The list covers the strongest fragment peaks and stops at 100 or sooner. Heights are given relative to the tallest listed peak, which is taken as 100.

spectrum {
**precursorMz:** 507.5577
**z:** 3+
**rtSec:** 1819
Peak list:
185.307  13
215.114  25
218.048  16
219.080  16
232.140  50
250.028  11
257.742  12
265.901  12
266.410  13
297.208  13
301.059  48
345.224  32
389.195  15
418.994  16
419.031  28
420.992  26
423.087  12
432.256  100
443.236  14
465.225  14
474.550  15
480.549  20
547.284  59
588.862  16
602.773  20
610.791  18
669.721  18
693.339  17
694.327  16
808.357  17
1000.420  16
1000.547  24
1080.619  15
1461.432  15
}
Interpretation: AM[Oxidation]QHTQNM[Oxidation]DSIGR 99%
PTMs: oxidation on M2 and oxidation on M8
Formula: C58H97N21O23S2
Calculated mass: 1519.6508 Da
Share of listed intensity explained: 39%
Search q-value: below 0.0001
Protein match: histidine kinase (CT0531, Q8KF01)
Protein positions: 316-328
Measured neutral mass: 1519.651 Da
Explained peaks: 432.256 -> y4 | 547.284 -> y5 | 232.140 -> y2 | 345.224 -> y3 | 215.114 -> y2-NH3 | 808.357 -> y7 | 219.080 -> b2

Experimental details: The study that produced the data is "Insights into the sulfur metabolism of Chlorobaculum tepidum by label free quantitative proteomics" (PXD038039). The sample under study is from Chlorobaculum tepidum TLS. Experimental condition: material: whole cell lysate; time: 20 hours post incubation. The protease here was trypsin. Ion dissociation was performed by HCD.